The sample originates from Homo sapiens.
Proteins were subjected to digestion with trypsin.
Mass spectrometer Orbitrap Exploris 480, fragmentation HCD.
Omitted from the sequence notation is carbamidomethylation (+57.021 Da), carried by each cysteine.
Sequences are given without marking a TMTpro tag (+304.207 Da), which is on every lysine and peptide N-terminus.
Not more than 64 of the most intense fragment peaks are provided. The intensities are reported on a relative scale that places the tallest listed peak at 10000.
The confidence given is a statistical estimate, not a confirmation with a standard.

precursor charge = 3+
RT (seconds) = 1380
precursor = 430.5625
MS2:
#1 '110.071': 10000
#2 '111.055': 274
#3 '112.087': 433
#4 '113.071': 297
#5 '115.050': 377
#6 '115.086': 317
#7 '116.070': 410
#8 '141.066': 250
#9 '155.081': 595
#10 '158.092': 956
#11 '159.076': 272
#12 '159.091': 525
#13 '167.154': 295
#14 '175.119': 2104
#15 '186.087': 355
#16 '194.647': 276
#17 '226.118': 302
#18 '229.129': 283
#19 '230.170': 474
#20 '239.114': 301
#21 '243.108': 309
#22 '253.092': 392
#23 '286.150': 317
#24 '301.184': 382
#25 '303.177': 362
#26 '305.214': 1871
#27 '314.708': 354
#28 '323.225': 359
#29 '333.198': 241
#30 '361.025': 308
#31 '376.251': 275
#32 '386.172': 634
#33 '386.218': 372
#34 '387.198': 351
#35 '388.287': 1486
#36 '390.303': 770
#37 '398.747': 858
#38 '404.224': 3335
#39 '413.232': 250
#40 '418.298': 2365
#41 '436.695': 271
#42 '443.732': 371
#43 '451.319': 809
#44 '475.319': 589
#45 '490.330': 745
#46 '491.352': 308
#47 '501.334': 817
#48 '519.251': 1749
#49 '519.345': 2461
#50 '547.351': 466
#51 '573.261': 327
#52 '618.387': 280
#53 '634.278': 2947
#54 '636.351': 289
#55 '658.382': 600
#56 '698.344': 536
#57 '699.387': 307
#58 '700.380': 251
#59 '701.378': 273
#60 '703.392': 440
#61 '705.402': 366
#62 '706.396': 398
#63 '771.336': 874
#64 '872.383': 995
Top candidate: LTHDDTGAR
Reliability: 99%
Mods: only the fixed ones; Elemental formula: C47[13C]7H89N15[15N]2O19; Theoretical neutral mass: 1288.6696 Da; Precursor mass error: -3.1 ppm; Share of listed intensity explained: 69%; Backbone bonds with an ion: 7 of 8; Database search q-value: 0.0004; Protein match: Presequence protease, mitochondrial (PITRM1, Q5JRX3); Residues: 67-75; Taxon: Homo sapiens; Residues whose order the peaks leave open: G7-A8
Peak annotations: 110.071 (immonium H); 112.087 (immonium R-NH3); 141.066 (int(TG-H2O)); 158.092 (y1-NH3); 159.076 (int(TG)); 175.119 (y1); 229.129 (y2-NH3); 239.114 (int(TH)); 253.092 (int(HD)); 286.150 (y3-NH3); 303.177 (y3); 305.214 (tag ion); 386.172 (y7++); 386.218 (b4++); 387.198 (y4-NH3); 390.303 (a1); 404.224 (y4); 418.298 (b1); 436.695 (y8++); 443.732 (b5++); 491.352 (a2); 501.334 (b2-H2O); 519.251 (y5); 519.345 (b2); 634.278 (y6); 771.336 (y7); 872.383 (y8)